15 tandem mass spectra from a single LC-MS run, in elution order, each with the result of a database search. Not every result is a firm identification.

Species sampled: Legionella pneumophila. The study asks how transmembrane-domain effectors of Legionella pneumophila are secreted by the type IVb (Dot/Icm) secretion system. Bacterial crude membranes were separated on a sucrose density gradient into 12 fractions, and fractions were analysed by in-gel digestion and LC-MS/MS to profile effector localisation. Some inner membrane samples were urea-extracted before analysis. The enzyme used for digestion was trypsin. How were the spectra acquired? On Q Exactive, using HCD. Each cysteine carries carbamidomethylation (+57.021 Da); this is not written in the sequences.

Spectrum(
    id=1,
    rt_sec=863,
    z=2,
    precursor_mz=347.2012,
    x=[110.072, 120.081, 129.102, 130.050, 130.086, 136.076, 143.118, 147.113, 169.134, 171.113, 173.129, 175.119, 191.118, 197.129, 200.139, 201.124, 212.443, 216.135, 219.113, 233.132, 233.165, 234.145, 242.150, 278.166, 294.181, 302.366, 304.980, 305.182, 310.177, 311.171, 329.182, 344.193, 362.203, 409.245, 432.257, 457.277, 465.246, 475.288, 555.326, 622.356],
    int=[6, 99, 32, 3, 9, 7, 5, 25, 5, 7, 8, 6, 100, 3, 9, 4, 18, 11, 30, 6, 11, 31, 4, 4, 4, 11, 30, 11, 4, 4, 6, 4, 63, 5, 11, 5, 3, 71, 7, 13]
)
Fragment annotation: none
Sequences that fit: no peptide assigned

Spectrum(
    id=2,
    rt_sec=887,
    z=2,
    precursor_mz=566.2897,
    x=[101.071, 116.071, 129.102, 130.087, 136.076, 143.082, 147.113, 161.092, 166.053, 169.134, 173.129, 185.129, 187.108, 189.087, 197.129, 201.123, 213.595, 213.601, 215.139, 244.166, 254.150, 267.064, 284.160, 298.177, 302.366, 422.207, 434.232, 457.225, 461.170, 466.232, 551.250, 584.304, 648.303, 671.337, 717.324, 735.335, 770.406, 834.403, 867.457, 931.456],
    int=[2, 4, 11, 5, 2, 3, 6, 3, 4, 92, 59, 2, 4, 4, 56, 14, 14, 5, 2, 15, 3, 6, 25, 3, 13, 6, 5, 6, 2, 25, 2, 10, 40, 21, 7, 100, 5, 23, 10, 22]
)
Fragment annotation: y1 +K 147.113, y3 +M(ox)Q 422.207, y4 +E 551.250, y5 +P 648.303, y6 +S 735.335, y7 +V 834.403, y8 +P 931.456, y8^2 466.232, b2 +SI 201.123, b3 +P 298.177, y1-H2O 129.102, y1-NH3 130.087, y5-CH4SO 584.304, y6-CH4SO 671.337, y6-H2O 717.324, y7-CH4SO 770.406, y8-CH4SO 867.457, y8-CH4SO^2 434.232, y8-H2O^2 457.225, a2 173.129, int(PV-CO) 169.134, int(VS) 187.108, int(PV) 197.129, int(PVS) 284.160, int(SPEM(ox)) 461.170, imm(Q) 101.071
Sequences that fit:
- SIPVSPEM(ox)QK | secure
Mass error: +0.6 ppm; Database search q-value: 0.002

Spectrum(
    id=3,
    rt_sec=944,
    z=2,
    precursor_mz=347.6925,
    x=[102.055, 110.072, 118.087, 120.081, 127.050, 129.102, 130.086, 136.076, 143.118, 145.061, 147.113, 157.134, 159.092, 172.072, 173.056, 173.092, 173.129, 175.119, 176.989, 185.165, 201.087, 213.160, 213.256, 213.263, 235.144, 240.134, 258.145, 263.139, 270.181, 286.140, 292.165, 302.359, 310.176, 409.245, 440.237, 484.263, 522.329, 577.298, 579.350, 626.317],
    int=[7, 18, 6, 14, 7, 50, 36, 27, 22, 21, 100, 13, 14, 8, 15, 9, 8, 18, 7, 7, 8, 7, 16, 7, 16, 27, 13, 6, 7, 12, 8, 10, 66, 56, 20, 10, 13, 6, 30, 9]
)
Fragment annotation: none
Sequences that fit: no peptide assigned

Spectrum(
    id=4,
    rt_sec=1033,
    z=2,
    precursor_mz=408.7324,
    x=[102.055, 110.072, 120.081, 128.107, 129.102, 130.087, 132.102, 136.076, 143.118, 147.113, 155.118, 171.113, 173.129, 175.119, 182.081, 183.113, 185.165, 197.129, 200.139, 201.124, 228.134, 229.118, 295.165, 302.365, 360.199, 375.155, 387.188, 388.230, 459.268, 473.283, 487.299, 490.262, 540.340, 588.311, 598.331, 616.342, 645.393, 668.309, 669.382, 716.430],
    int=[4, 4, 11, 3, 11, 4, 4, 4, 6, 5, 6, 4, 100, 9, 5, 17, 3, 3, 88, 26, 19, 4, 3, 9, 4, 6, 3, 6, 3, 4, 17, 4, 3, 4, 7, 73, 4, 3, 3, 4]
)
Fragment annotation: y1 +R 175.119, y3 +NV 388.230, y4 +V 487.299, y5 +E 616.342, b2 +SI 201.124, y5-H2O 598.331, b2-H2O 183.113, a2 173.129, int(EV) 229.118, imm(E) 102.055
Sequences that fit:
- SIEVNVR | favoured

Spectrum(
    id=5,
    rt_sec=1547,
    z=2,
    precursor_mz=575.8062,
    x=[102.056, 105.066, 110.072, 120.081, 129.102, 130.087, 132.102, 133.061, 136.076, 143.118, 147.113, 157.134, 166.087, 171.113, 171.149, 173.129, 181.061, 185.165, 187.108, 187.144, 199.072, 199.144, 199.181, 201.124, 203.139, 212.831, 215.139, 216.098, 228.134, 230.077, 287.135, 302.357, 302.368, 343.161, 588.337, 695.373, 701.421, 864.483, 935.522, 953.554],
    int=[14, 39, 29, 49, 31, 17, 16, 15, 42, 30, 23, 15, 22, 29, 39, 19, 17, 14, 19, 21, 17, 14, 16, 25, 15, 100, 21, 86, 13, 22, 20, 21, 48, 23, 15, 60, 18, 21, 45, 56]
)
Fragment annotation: y1 +K 147.113, y5 588.337, y6 +I 701.421, y7 +Y 864.483, y8 +A 935.522, b2 +SQ 216.098, b3 +A 287.135, y1-H2O 129.102, y1-NH3 130.087, b2-NH3 199.072, imm(Y) 136.076
Sequences that fit:
- SQAYINIVDK | probable
Mass error: -4.5 ppm; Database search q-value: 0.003; Taxon: Legionella pneumophila

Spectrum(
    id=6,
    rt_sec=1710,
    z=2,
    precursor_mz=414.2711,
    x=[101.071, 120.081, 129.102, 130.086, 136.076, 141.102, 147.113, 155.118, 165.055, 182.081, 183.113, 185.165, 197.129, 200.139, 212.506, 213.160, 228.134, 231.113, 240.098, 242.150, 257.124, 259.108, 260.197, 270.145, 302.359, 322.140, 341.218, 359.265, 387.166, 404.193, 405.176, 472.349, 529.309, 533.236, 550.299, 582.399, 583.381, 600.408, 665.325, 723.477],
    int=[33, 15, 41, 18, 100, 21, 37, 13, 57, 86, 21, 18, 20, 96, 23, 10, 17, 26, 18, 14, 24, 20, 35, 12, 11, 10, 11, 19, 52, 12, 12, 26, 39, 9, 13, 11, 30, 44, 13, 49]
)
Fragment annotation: y1 +K 147.113, y2 +L 260.197, y3 +V 359.265, y4 +I 472.349, y5 +Q 600.408, b2 +NL 228.134, y1-H2O 129.102, y1-NH3 130.086, y5-NH3 583.381, a2 200.139, int(QIV) 341.218, imm(Q) 101.071
Sequences that fit:
- NLQIVLK | probable
Mass error: +0.0 ppm; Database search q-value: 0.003

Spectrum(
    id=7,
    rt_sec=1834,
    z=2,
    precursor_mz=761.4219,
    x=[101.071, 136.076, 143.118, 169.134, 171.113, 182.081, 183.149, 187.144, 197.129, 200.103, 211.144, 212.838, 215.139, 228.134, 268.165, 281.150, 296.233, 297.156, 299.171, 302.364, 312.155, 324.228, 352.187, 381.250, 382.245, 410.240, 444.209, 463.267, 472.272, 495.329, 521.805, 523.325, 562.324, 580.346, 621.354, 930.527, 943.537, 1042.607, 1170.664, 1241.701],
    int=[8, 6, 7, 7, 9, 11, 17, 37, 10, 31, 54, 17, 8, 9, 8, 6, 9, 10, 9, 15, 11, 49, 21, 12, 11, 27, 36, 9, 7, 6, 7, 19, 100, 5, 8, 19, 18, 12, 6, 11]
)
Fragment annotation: none
Sequences that fit: unknown

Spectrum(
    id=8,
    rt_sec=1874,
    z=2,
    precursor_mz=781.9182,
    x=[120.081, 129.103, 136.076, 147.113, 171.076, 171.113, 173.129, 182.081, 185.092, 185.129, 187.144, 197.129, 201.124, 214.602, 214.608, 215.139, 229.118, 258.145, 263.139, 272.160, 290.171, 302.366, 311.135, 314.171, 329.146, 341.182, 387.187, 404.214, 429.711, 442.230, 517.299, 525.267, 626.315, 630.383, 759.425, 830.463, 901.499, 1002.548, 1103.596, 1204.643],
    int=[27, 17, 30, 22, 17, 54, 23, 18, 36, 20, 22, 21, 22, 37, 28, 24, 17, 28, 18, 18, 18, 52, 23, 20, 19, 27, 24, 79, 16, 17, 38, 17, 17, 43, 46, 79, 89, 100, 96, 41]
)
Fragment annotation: none
Sequences that fit: not identified

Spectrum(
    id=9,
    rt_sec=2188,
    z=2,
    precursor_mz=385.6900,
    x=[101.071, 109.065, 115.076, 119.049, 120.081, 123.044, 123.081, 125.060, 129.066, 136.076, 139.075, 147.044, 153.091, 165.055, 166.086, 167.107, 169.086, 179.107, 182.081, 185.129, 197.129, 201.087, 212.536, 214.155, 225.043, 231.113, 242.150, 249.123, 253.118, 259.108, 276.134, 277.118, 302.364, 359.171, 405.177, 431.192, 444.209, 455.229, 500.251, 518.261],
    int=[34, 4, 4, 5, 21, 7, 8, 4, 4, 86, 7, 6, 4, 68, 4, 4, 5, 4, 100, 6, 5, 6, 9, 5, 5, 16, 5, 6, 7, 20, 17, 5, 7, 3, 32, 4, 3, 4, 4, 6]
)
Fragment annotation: none
Sequences that fit: no confident match

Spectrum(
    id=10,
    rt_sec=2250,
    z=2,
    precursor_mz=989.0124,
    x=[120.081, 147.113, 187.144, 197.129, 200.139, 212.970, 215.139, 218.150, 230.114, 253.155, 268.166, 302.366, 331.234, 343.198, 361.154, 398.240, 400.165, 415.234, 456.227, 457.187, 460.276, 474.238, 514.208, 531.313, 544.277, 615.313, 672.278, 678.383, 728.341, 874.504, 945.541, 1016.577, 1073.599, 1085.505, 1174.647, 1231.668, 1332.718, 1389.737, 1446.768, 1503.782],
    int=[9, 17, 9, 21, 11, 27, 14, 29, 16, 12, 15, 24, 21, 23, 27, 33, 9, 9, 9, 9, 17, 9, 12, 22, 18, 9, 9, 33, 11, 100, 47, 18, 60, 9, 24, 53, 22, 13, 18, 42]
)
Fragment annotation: none
Sequences that fit: none found

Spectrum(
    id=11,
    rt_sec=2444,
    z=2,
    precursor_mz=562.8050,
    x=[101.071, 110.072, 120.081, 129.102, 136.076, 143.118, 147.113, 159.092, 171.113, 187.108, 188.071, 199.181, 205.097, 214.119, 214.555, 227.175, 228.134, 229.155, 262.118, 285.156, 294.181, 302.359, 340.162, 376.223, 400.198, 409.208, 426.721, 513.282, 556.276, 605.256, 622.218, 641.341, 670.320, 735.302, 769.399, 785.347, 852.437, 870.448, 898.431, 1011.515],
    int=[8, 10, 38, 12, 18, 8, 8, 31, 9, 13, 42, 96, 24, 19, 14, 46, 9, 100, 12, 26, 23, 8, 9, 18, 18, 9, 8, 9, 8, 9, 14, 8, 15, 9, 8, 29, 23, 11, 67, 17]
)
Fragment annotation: y1 +K 147.113, y2 +F 294.181, y3 +D 409.208, y4 +F 556.276, y5 +N 670.320, y6 +D 785.347, y7 +I 898.431, y8 +L 1011.515, b2 +IL 227.175, y1-H2O 129.102, a2 199.181, int(NF) 262.118, imm(F) 120.081
Sequences that fit:
- ILIDNFDFK | secure
Mass error: +3.6 ppm; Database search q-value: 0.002; Taxon: Legionella pneumophila

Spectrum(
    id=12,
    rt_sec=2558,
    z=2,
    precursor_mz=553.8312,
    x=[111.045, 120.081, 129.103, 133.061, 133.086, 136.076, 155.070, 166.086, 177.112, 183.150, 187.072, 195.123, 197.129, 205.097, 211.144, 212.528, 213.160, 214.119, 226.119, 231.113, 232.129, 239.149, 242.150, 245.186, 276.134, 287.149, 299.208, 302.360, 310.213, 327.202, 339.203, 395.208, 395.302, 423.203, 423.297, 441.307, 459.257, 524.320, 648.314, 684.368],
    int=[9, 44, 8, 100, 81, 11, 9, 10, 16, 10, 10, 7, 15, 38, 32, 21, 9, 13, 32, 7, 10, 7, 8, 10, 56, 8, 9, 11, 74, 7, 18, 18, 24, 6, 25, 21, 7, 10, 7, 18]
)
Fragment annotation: none
Sequences that fit: not identified

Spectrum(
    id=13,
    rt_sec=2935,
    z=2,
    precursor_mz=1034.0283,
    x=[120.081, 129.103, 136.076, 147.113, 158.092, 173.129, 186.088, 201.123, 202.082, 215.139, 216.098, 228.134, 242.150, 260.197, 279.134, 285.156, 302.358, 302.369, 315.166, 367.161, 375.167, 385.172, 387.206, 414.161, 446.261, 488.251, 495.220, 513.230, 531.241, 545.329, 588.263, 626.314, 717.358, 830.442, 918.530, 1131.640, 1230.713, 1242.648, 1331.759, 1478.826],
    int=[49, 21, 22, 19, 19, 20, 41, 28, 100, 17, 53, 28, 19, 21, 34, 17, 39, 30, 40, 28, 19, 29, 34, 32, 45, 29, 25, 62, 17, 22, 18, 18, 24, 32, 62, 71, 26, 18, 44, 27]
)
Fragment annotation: none
Sequences that fit: no reliable match

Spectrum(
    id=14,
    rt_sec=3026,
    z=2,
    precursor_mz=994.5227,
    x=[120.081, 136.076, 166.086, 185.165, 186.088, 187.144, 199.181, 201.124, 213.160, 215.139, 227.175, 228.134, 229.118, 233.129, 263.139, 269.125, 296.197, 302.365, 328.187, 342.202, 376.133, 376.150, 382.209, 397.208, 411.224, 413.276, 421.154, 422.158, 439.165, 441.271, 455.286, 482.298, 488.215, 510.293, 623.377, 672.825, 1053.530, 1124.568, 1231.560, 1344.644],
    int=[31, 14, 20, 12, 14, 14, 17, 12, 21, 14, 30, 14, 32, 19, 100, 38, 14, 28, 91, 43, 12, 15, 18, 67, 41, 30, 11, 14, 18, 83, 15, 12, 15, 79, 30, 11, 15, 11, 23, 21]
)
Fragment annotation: none
Sequences that fit: unknown

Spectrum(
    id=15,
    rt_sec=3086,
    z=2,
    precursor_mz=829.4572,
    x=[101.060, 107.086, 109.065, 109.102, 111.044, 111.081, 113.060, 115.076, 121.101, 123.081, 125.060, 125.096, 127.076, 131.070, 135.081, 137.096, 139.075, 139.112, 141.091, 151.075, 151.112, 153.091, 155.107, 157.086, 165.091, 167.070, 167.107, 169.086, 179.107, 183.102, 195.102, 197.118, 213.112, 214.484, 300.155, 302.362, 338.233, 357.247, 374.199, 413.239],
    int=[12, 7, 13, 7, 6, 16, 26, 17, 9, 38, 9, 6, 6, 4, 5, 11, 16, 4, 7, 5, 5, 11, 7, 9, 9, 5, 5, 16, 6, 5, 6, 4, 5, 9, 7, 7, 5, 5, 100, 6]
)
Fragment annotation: none
Sequences that fit: no confident match